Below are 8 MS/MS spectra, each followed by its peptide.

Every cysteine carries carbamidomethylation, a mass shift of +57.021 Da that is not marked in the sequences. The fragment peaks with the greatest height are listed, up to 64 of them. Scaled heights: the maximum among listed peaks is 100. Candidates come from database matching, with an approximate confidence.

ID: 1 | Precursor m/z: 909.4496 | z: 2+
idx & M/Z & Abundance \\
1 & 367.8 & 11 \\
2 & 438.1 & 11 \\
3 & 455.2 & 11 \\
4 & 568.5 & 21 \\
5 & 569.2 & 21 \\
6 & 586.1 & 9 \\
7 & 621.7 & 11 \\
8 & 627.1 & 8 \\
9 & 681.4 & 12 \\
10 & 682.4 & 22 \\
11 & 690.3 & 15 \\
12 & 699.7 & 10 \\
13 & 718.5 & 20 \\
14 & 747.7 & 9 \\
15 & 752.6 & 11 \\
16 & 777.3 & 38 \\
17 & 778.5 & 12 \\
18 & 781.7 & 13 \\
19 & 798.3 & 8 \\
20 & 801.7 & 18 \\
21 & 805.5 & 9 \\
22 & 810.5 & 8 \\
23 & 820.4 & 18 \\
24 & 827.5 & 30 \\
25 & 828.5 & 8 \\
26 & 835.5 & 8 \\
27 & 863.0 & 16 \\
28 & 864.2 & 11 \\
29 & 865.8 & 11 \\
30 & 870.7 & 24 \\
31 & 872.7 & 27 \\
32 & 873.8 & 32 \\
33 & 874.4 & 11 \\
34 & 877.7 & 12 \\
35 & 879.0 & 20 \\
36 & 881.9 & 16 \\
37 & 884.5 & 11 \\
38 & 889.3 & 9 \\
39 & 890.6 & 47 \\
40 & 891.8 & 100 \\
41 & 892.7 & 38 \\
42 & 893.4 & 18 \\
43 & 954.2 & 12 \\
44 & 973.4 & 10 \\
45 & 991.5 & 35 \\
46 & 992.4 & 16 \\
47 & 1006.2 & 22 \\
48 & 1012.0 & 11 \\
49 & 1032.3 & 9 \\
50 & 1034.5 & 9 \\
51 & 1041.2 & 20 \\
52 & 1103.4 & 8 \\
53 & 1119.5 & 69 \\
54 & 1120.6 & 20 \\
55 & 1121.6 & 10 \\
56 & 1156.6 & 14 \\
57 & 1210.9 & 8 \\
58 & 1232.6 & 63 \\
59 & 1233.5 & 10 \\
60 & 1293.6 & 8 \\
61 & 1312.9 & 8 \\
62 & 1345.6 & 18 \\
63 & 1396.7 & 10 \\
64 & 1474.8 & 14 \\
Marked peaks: 455.2: b5-18, 569.2: b6-17, 586.1: b6, 681.4: b7-18, 682.4: b7-17, 690.3: y6, 777.3: y7, 810.5: b8-17, 827.5: b8, 828.5: b8 isotope, 874.4: y8-18, 973.4: y9-18, 991.5: y9, 992.4: y9 isotope, 1119.5: y10, 1120.6: y10 isotope, 1232.6: y11, 1233.5: y11 isotope, 1345.6: y12
Possible identities:
* ENTGAIIQVDSPTDTTR - 0.90
Theoretical neutral mass: 1816.8803 Da | Cleavages seen: 6 of 16 | Protein: Uncharacterized protein (KP509_34G055000, A0A8T2QK62)

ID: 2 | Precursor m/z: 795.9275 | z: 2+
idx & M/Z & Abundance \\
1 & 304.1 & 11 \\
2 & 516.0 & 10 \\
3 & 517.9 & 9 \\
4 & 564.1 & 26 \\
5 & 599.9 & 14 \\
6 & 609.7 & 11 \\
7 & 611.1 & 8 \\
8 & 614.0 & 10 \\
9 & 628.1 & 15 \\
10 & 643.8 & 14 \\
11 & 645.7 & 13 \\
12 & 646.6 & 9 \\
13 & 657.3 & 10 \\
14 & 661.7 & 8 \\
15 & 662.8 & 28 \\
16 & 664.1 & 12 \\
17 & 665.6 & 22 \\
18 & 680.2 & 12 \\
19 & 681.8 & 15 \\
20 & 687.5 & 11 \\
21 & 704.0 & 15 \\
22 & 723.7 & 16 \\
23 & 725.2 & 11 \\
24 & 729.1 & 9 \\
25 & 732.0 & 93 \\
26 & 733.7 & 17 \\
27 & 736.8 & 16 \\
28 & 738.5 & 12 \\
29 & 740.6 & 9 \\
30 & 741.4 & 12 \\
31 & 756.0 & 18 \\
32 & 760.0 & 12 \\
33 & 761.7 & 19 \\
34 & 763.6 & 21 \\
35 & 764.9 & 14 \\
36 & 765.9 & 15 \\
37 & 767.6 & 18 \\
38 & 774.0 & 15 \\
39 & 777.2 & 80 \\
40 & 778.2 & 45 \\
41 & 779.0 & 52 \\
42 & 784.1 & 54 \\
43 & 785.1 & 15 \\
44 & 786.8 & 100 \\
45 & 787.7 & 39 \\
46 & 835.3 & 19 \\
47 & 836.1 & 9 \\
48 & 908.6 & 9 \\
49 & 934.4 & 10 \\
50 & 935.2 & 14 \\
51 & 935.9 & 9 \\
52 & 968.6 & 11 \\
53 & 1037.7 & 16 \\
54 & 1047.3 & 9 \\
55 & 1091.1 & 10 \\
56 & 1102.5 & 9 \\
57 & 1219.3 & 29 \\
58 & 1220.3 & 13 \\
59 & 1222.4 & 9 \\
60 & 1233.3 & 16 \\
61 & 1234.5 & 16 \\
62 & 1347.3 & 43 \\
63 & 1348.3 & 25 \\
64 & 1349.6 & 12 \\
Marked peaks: 516.0: a5, 732.0: y13^2+, 756.0: b7, 786.8: precursor-18^2+, 835.3: y7, 836.1: y7 isotope, 1047.3: y9, 1219.3: b11, 1220.3: b11 isotope, 1233.3: y11, 1347.3: b12
Possible identities:
* KNDEGLVTNTFKPK - 0.99
Theoretical neutral mass: 1589.8413 Da | Cleavages seen: 6 of 13 | Protein: Ferredoxin--NADP reductase, chloroplastic (KP509_04G111900, A0A8T2V472) | Residues: 86-99

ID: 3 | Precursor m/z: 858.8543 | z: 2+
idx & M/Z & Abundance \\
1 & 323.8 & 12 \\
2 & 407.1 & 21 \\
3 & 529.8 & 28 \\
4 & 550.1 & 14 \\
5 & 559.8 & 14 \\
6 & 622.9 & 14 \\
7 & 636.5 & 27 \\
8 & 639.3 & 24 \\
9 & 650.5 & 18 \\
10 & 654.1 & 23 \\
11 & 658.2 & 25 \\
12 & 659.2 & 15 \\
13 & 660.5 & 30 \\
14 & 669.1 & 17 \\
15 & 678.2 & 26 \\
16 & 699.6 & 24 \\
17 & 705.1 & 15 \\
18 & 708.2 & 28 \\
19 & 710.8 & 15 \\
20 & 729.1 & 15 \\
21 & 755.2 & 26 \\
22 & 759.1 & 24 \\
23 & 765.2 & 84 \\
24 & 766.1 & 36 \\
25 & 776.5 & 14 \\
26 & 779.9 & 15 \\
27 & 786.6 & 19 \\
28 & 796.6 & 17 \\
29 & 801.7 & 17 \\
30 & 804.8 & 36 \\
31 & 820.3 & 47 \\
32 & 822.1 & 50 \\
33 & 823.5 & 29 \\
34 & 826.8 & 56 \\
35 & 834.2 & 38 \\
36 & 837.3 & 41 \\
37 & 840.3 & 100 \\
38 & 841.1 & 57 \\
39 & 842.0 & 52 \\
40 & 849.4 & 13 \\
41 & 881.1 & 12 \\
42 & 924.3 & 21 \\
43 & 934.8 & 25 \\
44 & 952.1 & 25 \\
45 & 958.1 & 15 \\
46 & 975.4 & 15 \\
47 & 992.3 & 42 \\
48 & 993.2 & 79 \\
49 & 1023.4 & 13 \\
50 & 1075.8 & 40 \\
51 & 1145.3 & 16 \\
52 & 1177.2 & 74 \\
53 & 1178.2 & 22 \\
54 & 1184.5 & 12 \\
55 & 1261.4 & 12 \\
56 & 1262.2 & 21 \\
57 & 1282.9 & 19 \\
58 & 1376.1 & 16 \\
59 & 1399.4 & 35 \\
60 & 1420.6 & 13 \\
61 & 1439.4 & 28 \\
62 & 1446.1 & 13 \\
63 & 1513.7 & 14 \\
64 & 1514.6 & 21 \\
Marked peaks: 654.1: b6, 678.2: y6, 708.2: b7-17, 765.2: y7, 766.1: y7 isotope, 952.1: b9, 992.3: y9, 1177.2: y11, 1178.2: y11 isotope
Possible identities:
* YDGGM[Oxidation]NANLSTEEDGK - 0.90
Theoretical neutral mass: 1715.6945 Da | Cleavages seen: 5 of 15 | Protein: Uncharacterized protein (KP509_24G028300, A0A8T2RTD0) | Residues: 304-319

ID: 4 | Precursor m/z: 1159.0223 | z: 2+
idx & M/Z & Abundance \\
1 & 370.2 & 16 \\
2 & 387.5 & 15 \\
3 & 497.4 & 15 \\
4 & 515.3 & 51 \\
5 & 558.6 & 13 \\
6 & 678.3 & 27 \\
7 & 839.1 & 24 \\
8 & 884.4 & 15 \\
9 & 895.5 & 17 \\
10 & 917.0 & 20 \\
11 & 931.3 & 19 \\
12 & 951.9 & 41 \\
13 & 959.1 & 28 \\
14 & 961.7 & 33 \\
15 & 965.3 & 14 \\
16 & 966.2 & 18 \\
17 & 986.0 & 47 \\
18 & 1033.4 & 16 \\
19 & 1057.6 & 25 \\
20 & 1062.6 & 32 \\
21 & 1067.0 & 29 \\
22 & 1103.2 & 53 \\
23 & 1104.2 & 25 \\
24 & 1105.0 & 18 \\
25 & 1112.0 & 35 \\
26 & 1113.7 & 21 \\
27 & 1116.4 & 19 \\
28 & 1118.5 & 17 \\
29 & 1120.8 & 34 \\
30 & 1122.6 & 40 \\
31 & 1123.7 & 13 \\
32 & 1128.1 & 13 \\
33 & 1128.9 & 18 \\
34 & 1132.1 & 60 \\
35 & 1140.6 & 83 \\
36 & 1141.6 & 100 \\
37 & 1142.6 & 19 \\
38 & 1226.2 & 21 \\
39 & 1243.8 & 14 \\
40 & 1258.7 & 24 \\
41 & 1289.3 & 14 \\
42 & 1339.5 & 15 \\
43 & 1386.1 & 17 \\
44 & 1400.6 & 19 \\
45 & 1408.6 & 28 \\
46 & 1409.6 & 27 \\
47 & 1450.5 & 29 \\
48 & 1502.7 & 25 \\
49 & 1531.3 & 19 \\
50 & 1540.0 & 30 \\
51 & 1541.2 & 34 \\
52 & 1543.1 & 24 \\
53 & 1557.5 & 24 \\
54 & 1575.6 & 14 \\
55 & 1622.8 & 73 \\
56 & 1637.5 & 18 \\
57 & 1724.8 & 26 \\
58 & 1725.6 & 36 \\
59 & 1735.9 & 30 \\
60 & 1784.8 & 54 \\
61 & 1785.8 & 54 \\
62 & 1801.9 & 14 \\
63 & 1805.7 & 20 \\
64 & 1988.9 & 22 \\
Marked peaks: 497.4: y5-18, 515.3: y5, 678.3: y6, 1339.5: b11, 1724.8: y14, 1784.8: b14-18, 1785.8: b14-18 isotope, 1988.9: y16
Possible identities:
* QVTTYTSEDQWNWYPSPSK - 0.90
Theoretical neutral mass: 2316.0335 Da | Cleavages seen: 5 of 18 | Protein: Aldehyde dehydrogenase domain-containing protein (KP509_30G019200, A0A8T2R251) | Residues: 487-505

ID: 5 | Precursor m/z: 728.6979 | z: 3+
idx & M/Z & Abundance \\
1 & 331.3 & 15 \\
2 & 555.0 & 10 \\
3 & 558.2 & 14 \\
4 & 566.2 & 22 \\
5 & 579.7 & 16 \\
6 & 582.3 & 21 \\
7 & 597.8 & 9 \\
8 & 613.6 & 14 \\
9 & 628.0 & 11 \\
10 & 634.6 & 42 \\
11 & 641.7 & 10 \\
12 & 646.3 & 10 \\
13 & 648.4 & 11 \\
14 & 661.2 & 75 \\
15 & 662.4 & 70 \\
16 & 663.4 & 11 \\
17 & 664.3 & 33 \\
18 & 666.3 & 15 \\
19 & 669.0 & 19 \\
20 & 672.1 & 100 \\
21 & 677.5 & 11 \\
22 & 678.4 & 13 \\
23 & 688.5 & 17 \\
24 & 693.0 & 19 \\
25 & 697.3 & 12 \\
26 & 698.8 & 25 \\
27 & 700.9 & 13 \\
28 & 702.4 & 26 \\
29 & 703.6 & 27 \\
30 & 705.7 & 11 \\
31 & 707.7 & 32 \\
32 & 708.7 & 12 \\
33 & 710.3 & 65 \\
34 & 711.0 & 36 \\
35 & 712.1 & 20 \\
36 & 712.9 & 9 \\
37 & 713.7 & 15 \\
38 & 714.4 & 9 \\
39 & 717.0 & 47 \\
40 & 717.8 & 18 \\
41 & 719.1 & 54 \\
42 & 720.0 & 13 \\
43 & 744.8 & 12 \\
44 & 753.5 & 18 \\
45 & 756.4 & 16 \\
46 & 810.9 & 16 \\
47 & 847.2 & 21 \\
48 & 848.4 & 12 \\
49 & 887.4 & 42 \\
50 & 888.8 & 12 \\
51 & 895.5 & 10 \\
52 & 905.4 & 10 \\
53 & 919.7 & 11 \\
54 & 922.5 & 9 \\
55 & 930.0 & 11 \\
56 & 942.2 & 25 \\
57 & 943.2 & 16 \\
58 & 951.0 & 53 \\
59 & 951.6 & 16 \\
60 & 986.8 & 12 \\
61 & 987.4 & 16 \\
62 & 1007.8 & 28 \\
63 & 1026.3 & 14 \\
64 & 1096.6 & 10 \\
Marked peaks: 331.3: y5^2+, 579.7: y10^2+, 634.6: y16^3+, 648.4: y11^2+, 661.2: y5, 672.1: y17^3+, 756.4: y13^2+, 810.9: b15^2+, 887.4: y15^2+, 951.0: y16^2+, 1007.8: y17^2+
Possible identities:
* VAIQM[Oxidation]NDTHPTLSVPELM[Oxidation]R - 0.99
Theoretical neutral mass: 2183.0715 Da | Cleavages seen: 8 of 18 | Protein: Alpha-1,4 glucan phosphorylase (KP509_11G073600, A0A8T2TR40) | Residues: 403-421

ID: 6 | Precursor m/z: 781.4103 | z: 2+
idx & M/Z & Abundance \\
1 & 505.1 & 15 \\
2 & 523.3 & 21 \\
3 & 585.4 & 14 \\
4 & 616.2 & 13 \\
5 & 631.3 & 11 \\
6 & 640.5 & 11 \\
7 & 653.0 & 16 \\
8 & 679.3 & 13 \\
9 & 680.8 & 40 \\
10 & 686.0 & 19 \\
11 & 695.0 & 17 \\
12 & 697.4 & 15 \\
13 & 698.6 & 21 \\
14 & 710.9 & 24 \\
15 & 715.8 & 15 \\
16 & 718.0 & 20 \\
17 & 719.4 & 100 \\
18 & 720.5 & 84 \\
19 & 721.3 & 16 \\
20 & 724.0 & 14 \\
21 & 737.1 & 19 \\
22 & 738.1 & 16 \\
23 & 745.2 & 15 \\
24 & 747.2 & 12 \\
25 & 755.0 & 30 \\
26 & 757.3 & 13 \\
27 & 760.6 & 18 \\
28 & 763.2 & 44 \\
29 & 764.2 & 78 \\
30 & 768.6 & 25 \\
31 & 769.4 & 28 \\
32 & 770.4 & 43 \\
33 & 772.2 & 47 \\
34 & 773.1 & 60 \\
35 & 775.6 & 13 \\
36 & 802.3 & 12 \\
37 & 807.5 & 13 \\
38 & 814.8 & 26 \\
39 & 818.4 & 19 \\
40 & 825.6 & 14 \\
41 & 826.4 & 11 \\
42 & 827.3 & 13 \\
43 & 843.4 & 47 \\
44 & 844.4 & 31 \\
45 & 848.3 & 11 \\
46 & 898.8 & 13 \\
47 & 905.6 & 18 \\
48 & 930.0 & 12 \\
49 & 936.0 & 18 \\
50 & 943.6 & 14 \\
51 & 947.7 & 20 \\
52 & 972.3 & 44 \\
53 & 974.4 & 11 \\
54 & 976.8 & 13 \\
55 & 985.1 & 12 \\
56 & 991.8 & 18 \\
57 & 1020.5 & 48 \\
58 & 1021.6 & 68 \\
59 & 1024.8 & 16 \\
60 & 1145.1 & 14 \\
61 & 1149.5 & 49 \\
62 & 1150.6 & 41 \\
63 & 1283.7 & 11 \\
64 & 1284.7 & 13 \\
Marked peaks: 523.3: y4, 719.4: y6, 772.2: precursor-18^2+, 818.4: y7, 843.4: b8, 844.4: b8 isotope, 905.6: y8, 1020.5: y9, 1149.5: y10, 1150.6: y10 isotope
Possible identities:
* ELAVEDSVPVYVNK - 0.90
Theoretical neutral mass: 1560.8035 Da | Cleavages seen: 6 of 13 | Protein: Metallo-beta-lactamase domain-containing protein (KP509_11G045900, A0A8T2TU62) | Residues: 225-238

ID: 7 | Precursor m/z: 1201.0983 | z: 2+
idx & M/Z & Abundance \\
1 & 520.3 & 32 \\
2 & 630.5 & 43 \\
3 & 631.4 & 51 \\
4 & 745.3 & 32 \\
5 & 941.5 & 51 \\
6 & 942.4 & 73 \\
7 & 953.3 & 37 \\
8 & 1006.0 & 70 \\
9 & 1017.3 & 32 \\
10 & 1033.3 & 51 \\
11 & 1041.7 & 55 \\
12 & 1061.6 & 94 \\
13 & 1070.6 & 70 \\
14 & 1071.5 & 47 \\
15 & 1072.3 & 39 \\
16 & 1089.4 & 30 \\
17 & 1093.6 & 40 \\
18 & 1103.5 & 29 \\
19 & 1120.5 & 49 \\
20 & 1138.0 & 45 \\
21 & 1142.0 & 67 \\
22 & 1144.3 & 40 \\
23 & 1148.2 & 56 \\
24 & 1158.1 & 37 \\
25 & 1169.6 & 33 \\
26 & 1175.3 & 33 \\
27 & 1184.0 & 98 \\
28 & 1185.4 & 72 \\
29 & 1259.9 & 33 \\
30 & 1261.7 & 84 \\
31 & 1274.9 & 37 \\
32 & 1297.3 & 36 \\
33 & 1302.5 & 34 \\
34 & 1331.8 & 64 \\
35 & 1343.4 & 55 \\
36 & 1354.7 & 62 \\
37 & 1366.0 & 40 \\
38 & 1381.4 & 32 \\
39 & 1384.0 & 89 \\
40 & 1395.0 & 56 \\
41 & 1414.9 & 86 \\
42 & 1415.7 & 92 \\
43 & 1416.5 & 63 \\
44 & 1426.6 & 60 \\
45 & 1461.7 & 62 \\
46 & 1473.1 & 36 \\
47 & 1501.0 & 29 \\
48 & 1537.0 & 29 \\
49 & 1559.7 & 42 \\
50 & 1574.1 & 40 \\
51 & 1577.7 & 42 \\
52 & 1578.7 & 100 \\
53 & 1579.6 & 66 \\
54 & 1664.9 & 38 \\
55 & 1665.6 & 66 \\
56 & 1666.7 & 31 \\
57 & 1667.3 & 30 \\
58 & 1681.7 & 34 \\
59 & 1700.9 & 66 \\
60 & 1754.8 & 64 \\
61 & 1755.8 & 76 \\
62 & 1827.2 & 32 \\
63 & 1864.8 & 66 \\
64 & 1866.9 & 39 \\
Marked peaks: 520.3: b5-17, 630.5: y5, 745.3: y6, 941.5: y8, 1070.6: y9, 1071.5: y9 isotope, 1185.4: y10, 1414.9: y13, 1415.7: y13 isotope, 1577.7: y14, 1664.9: y15, 1864.8: y17
Possible identities:
* QPVVIAESYGGDDEPVDTIIQR - 0.90
Theoretical neutral mass: 2400.1809 Da | Cleavages seen: 9 of 21 | Protein: Flavodoxin-like domain-containing protein (KP509_22G003200, A0A8T2S5E4) | Residues: 404-425

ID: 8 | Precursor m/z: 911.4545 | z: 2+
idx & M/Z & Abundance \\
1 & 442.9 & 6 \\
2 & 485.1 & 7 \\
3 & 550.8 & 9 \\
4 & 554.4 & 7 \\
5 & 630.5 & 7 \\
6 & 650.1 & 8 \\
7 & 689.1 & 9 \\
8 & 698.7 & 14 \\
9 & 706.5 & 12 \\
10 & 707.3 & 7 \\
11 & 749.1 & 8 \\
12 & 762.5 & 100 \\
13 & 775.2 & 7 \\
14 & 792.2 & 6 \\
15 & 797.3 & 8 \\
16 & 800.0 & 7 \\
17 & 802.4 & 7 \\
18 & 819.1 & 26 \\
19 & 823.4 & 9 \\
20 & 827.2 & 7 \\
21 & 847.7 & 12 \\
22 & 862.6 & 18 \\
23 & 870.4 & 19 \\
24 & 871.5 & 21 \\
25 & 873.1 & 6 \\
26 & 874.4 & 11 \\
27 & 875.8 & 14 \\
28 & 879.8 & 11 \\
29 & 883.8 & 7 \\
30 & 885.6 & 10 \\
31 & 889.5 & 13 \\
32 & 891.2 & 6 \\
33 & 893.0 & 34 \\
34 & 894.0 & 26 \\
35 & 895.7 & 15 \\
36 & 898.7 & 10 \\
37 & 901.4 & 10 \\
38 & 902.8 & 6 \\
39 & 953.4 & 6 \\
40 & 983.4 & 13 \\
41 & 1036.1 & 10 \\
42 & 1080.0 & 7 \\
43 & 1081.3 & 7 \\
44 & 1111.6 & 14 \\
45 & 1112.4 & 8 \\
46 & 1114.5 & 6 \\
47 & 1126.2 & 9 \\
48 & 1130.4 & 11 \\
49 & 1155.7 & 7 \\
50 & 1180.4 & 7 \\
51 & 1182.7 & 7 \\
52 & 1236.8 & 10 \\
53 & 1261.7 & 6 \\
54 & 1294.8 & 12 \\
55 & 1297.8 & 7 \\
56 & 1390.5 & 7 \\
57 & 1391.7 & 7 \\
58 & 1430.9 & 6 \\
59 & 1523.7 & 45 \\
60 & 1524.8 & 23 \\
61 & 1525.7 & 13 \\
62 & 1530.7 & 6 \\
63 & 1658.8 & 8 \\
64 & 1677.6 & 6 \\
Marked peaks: 762.5: y13^2+, 819.1: y14^2+, 870.4: y7, 983.4: y8, 1111.6: y9, 1112.4: y9 isotope, 1182.7: y10, 1297.8: y11, 1523.7: y13, 1524.8: y13 isotope, 1658.8: b15-17
Possible identities:
* NALPEDAQLYFNGIEK - 0.99
Theoretical neutral mass: 1820.8945 Da | Cleavages seen: 7 of 15 | Protein: Rhodanese domain-containing protein (KP509_37G006300, A0A8T2Q5T1) | Residues: 366-381

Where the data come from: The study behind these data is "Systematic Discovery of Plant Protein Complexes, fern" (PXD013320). Source organism: Ceratopteris richardii. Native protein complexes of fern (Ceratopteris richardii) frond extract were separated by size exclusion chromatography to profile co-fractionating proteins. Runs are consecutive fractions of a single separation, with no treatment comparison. Frozen fronds powdered, extracted in Tris/NaCl/NP40 buffer, fractionated by SEC (BioSep SEC-s4000), SP3 bead digestion with trypsin, C18 desalting, Orbitrap Fusion data-dependent CID, 75 min gradient. Proteolytic enzyme: trypsin. Spectrometer: Orbitrap Fusion. Low-resolution MS/MS; allow 0.5 m/z on fragment masses.